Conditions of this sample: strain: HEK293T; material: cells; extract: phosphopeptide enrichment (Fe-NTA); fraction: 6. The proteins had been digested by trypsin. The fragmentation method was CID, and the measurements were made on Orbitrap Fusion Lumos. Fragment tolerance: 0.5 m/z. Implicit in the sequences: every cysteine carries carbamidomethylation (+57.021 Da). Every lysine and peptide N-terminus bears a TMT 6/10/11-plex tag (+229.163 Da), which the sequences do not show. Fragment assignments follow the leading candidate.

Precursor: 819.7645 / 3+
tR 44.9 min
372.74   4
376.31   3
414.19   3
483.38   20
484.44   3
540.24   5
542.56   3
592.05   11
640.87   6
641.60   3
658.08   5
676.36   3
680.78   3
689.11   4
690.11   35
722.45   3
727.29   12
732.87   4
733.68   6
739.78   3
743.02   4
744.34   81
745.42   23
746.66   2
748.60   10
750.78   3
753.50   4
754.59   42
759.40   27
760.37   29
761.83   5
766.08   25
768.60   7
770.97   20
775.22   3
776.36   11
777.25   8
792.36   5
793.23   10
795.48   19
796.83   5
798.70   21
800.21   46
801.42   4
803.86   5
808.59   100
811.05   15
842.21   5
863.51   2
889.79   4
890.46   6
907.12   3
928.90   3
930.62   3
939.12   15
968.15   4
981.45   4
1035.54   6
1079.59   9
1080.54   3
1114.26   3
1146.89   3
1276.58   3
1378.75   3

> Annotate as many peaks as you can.
- y1 +K, 376.31
- y5, 744.34
- y5²⁺, 372.74
- y8 +PGT(+79.97), 1079.59
- y8²⁺, 540.24
- y13²⁺, 939.12
- b6²⁺, 592.05
- b8 +PV, 1378.75
- b8²⁺, 690.11
- b3-H3PO4, 483.38
- b8-H3PO4²⁺, 640.87
- b11-H3PO4²⁺, 808.59
- b5-H3PO4 or y5-NH3, 727.29
- b3-H3PO4 iso1, 484.44
- y5 iso1, 745.42

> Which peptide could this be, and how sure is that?
#1 LAS(+79.97)PM(+15.99)KPVPGT(+79.97)PPSSK (prob. 0.98)

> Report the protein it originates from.
Mediator of RNA polymerase II transcription subunit 1 (MED1, Q15648), residues 1205 to 1220.

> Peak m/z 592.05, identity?
m/z 592.05 is identified as b6²⁺, representing the first 6 residues (LASPMK), charge 2+.

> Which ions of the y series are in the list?
y1, y5, y8 and y13.